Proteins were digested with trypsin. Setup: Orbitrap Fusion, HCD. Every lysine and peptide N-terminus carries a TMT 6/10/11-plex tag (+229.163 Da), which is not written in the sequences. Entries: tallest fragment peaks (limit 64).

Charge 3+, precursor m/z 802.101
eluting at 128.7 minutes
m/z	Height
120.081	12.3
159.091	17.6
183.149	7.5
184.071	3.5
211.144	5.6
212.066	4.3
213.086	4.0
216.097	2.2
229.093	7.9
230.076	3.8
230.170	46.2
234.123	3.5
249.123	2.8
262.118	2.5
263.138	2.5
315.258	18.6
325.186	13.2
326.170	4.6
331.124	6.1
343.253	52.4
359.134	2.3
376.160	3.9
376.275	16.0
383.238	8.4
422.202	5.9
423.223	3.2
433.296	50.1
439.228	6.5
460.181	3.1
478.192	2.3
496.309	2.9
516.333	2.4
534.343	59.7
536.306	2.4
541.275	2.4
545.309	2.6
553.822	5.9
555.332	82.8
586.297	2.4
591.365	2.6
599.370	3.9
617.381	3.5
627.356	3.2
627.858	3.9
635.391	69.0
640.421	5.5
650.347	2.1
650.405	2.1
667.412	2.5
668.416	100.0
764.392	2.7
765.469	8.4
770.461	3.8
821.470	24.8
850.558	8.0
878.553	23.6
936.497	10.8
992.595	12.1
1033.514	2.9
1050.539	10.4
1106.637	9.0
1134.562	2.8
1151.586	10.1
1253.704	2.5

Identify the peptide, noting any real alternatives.
IPDLPINNFTNDWTTGK, probability 99%

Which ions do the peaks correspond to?
120.081 (imm F), 159.091 (imm W), 183.149 (int(LP-28)), 211.144 (int(LP)), 213.086 (int(PD)), 216.097 (int(TN)), 229.093 (int(NN)), 230.076 (int(ND)), 230.170 (cleaved tag), 234.123 (int(NF-28)), 249.123 (int(FT)), 262.118 (int(NF)), 315.258 (a1), 325.186 (int(PIN)), 326.170 (int(PDL)), 331.124 (int(TND)), 343.253 (b1), 376.160 (int(NNF)), 376.275 (y1), 423.223 (int(PDLP)), 433.296 (y2), 439.228 (int(PINN)), 478.192 (int(FTND)), 516.333 (y3-18), 534.343 (y3), 536.306 (int(PDLPI)), 555.332 (b3), 586.297 (int(PINNF)), 617.381 (y4-18), 635.391 (y4), 640.421 (a4), 650.347 (int(PDLPIN)), 650.405 (b4-18), 668.416 (b4), 765.469 (b5), 821.470 (y5), 850.558 (a6), 878.553 (b6), 936.497 (y6), 992.595 (b7), 1033.514 (y7-17), 1050.539 (y7), 1106.637 (b8), 1134.562 (y8-17), 1151.586 (y8), 1253.704 (b9)

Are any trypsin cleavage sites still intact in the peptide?
No missed cleavages.

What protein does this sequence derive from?
Filamin-A (cher, Q9VEN1), residues 153 to 169.

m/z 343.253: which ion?
The ion b1 gives the peak at m/z 343.253; it corresponds to the first residue (I), charge 1+.

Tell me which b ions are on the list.
b1, b3, b4, b5, b6, b7, b8 and b9.